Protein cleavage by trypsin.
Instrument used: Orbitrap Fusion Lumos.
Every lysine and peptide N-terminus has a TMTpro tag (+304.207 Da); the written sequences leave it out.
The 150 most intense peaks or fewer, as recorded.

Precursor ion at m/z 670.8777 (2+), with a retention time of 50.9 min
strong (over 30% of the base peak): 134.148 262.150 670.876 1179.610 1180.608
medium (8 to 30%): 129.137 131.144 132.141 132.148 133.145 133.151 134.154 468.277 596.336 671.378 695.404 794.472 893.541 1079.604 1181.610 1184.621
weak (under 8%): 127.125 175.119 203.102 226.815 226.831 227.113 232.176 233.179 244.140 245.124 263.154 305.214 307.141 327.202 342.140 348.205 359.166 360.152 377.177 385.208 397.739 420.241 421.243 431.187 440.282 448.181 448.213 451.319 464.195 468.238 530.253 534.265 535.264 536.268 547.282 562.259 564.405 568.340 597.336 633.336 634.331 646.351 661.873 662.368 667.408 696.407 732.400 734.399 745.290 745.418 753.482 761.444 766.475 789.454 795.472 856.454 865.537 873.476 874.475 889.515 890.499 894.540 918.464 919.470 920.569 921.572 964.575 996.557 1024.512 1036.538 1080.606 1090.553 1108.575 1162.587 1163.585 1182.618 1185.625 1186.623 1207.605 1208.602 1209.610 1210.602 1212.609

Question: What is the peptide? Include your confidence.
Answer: YQVVVADSR [high, 99%]

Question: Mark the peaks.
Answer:
* 127.13 = reporter
* 129.14 = reporter
* 131.14 = reporter
* 132.14 = reporter
* 132.15 = reporter
* 133.15 = reporter
* 133.15 = reporter
* 134.15 = reporter
* 134.15 = reporter
* 175.12 = y1+
* 244.14 = y2-H2O+
* 245.12 = y2-NH3+
* 262.15 = y2+
* 263.15 = y2+ iso1
* 305.21 = intact tag
* 327.20 = QVV internal
* 359.17 = y3-H2O+
* 360.15 = y3-NH3+
* 377.18 = y3+
* 385.21 = VVAD internal
* 431.19 = y4-NH3+
* 440.28 = a1+
* 448.21 = y4+
* 468.28 = b1+
* 530.25 = y5-NH3+
* 547.28 = y5+
* 568.34 = a2+
* 596.34 = b2+
* 597.34 = b2+ iso1
* 646.35 = y6+
* 661.87 = precursor-H2O++
* 662.37 = precursor-H2O++ iso1
* 667.41 = a3+
* 670.88 = precursor++
* 671.38 = precursor++ iso1
* 695.40 = b3+
* 696.41 = b3+ iso1
* 745.42 = y7+
* 766.48 = a4+
* 794.47 = b4+
* 795.47 = b4+ iso1
* 856.45 = y8-NH3+
* 873.48 = y8+
* 874.48 = y8+ iso1
* 893.54 = b5+
* 894.54 = b5+ iso1
* 964.58 = b6+
* 1079.60 = b7+
* 1080.61 = b7+ iso1